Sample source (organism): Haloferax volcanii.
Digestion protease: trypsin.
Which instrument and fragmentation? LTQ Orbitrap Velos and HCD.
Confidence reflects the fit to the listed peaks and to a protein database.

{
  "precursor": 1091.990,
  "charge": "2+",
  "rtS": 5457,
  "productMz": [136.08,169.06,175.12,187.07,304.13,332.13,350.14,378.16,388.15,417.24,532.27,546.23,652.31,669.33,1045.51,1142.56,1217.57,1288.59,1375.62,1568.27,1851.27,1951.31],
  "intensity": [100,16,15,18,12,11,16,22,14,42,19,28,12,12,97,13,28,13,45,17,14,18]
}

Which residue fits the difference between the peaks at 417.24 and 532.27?
Difference 115.03, in line with aspartate (D) (residue mass 115.03).

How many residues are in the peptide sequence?
20 residues.

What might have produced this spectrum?
  EGYVDMISAGN[Deamidated]GFATHDIER | very high

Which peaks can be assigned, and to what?
136.08: imm. Y
169.06: b2-H2O
175.12: y1
187.07: b2
332.13: b3-H2O
350.14: b3
378.16: internal-YVD
417.24: y3
532.27: y4
546.23: b5-H2O
652.31: y5-NH3
669.33: y5
1045.51: y9
1217.57: y11
1288.59: y12
1375.62: y13